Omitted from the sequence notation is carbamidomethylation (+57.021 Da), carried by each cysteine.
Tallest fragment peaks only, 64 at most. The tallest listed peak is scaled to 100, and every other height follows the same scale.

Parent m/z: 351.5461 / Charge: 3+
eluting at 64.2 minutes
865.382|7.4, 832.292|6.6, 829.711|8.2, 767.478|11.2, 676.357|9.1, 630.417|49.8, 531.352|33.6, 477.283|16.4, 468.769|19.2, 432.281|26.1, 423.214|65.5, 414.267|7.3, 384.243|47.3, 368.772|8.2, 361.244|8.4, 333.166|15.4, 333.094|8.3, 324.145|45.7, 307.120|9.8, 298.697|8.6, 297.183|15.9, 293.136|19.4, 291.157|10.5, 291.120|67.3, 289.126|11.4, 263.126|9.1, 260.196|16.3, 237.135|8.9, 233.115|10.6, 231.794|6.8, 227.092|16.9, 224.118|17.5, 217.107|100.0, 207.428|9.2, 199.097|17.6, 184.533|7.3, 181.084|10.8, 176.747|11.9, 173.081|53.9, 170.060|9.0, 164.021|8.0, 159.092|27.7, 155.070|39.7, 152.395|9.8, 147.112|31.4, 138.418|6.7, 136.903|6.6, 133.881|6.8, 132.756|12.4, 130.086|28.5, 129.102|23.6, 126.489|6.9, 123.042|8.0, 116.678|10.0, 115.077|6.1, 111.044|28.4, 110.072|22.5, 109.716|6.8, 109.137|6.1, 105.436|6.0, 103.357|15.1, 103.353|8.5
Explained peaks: y1+ = 147.112; y2+ = 260.196; y3+ = 361.244; y4+ = 432.281; y5+ = 531.352; y6+ = 630.417; y7+ = 767.478; y7++ = 384.243; y8++ = 477.283; b3+ = 423.214; y1-H2O+ = 129.102; y1-NH3+ = 130.086; y4-H2O+ = 414.267; y8-NH3++ = 468.769; imm(H) = 110.072; imm(W) = 159.092
Call: VWHVVATLK
Confidence: 0.99
Mods: none; Monoisotopic mass: 1051.6179 Da; Precursor mass error: -1.3 ppm; Cleavages seen: 8 of 8; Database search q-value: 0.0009; Measured neutral mass: 1051.616 Da; Order not fixed by the main ion series: none

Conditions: Cleaved with trypsin. Instrument | Q Exactive HF.